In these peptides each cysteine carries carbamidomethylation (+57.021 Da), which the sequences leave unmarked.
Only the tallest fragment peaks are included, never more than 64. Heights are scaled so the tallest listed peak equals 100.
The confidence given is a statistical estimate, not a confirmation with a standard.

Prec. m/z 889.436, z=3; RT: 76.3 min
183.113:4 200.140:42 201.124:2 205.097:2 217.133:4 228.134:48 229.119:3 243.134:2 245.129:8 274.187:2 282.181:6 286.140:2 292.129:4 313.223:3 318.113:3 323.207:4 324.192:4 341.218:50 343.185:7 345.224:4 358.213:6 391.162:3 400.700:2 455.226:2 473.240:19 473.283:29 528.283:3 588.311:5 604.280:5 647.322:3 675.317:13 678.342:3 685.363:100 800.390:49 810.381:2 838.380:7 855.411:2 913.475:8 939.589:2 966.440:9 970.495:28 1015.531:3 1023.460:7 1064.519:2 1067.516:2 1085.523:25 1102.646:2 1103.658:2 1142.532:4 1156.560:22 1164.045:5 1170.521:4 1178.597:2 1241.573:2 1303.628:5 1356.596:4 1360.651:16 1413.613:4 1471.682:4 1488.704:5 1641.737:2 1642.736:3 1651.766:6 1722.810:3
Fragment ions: 274.187 is y2 | 345.224 is y3 | 473.283 is y5 | 588.311 is y6 | 685.363 is y7 | 343.185 is y7++ | 800.390 is y8 | 400.700 is y8++ | 913.475 is y9 | 970.495 is y10 | 1085.523 is y11 | 1156.560 is y12 | 1303.628 is y13 | 1360.651 is y14 | 1488.704 is y15 | 1651.766 is y16 | 1722.810 is y17 | 228.134 is b2 | 341.218 is b3 | 1015.531 is b9 | 1178.597 is b10 | 1067.516 is y11-H2O | 1471.682 is y15-NH3 | 323.207 is b3-H2O | 324.192 is b3-NH3 | 200.140 is a2 | 313.223 is a3 | 201.124 is int LD-CO | 205.097 is int GF | 217.133 is int PF-CO | 229.119 is int LD | 245.129 is int PF | 286.140 is int DGI | 292.129 is int YQ | 318.113 is int DMA | 358.213 is int IPF | 391.162 is int GFAD | 473.240 is int PFLD | 604.280 is int PFLDM | 675.317 is int PFLDMA
Peptide call: NLIPFLDMAYQGFADGIDPDGAAVR
P(correct): 99%
Modifications: none
Formula: C120H180N30O37S
Monoisotopic mass: 2665.2846 Da
Observed mass: 2665.286 Da
Residues whose order the peaks leave open: N1-L2, P4-M8, G21-A22, V24-R25

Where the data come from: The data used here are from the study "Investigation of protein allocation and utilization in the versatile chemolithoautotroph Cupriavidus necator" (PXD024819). The specimen is from Cupriavidus necator H16. Sample details: strain: H16 (DSM 428); genome: GCA_000009285.2; material: whole cells; setting: chemostat steady state; medium: minimal medium, ammonium limitation (fructose carbon source); dilution rate: 0.20 per hour. The proteins underwent trypsin digestion. Spectra were recorded on Q Exactive HF using HCD fragmentation.